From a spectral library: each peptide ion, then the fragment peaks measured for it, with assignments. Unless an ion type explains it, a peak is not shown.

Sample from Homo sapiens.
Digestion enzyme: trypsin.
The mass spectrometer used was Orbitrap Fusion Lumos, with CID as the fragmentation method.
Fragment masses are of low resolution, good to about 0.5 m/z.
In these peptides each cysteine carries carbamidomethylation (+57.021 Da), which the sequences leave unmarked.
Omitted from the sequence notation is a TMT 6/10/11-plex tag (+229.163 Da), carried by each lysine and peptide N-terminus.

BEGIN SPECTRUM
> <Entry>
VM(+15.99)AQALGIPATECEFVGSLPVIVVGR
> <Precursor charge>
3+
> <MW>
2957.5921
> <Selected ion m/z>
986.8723
Product m/z,rel. int.,ion
331.2,0.05,y3
430.3,0.10,y4
543.3,0.05,y5
739.5,0.52,y7
740.5,0.15,y7 13C
766.4,0.04,y14++
852.6,0.17,y8
853.6,0.04,y8 13C
859.4,0.13,b6
916.5,0.09,b7
932.9,0.09,b15++
939.7,0.13,y9
956.6,0.09,y18-H2O++
965.5,0.10,y18++
978.5,0.05,y10-H2O
996.6,0.29,y10
997.6,0.16,y10 13C
1010.7,0.04,b17++
1029.6,1.00,b8
1030.6,0.41,b8 13C
1045.2,0.06,b18-H2O++
1095.7,0.07,y11
1101.8,0.44,b19-H2O++
1110.8,0.10,b19++
1197.7,0.05,b10
1265.4,0.15,b22++
1364.7,0.24,b24++
END SPECTRUM
Confidence: confident

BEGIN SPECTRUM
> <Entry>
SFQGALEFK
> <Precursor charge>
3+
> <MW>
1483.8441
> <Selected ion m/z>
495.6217
Product m/z,rel. int.,ion
360.7,0.11,b5++
376.3,0.42,y1
377.3,0.03,y1 13C
383.3,0.13,y4++
417.3,0.54,b6++
481.8,1.00,b7++
489.7,0.22,precursor-H2O+++
523.4,0.63,y2
524.4,0.06,y2 13C
555.3,0.36,b8++
634.3,0.03,y3-H2O
649.4,0.03,b4
652.4,0.25,y3
720.4,0.29,b5
721.4,0.04,b5 13C
765.4,0.03,y4
833.5,0.11,b6
834.5,0.02,b6 13C
962.5,0.08,b7
END SPECTRUM
Confidence: confident

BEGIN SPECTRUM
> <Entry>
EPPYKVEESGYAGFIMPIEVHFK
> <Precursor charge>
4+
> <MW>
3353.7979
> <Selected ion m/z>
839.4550
Product m/z,rel. int.,ion
376.2,0.34,y1
523.5,0.32,y2
549.9,0.27,y7++
660.4,0.54,y3
759.5,0.39,y4
760.6,0.19,y4 13C
788.2,0.28,b10++
809.5,0.25,y12++
869.6,0.22,b11++
933.7,0.73,b13++
945.1,0.34,b21+++
963.1,0.21,y15++
999.8,0.35,y22+++
1007.2,1.00,b14++
1063.8,0.48,b15++
1098.6,0.35,y7
1099.6,0.25,y7 13C
1129.3,0.91,b16++
END SPECTRUM
Confidence: confident